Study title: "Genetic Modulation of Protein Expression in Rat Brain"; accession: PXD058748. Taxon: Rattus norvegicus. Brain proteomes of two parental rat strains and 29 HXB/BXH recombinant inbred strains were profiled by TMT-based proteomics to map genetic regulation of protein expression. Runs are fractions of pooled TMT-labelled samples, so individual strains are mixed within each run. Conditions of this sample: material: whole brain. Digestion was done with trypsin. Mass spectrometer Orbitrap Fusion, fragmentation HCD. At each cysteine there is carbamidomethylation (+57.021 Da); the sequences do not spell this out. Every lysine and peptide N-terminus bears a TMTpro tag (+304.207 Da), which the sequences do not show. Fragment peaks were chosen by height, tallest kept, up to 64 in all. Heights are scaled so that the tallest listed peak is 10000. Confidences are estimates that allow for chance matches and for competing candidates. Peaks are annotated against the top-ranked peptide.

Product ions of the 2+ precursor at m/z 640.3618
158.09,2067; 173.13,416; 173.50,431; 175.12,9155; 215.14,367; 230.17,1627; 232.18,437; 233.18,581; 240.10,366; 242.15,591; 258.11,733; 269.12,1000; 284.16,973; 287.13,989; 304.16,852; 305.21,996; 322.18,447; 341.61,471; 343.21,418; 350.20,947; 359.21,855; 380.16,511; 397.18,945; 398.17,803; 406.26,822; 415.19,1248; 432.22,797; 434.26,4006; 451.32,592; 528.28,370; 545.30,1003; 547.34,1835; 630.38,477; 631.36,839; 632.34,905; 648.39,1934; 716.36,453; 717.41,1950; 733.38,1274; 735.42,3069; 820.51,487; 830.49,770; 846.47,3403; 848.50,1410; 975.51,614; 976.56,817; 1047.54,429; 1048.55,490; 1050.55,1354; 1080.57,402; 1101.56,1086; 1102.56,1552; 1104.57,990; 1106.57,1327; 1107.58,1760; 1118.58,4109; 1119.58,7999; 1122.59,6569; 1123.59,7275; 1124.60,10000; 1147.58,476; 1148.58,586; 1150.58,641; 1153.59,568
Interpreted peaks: 175.12 y1, 304.16 y2, 432.22 y3, 545.30 y4, 632.34 y5, 733.38 y6, 846.47 y7, 434.26 b1, 547.34 b2, 648.39 b3, 735.42 b4, 848.50 b5, 976.56 b6, 158.09 y1-17, 287.13 y2-17, 415.19 y3-17, 528.28 y4-17, 716.36 y6-17, 630.38 b3-18, 717.41 b4-18, 830.49 b5-18, 406.26 a1, 820.51 a5, 631.36 precursor-18^2, 305.21 whole tag
Best hit: EITSLQER, probability 0.99
Chemical formula: C48[13C]7H95N13[15N]2O19 | Explained intensity: 40% | Backbone bonds with an ion: 7 of 7 | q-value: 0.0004 | Protein match: Nucleoprotein TPR (Tpr, F1MA98) | Residues: 738-745 | Neutral mass: 1278.709 Da | Residues whose order the peaks leave open: none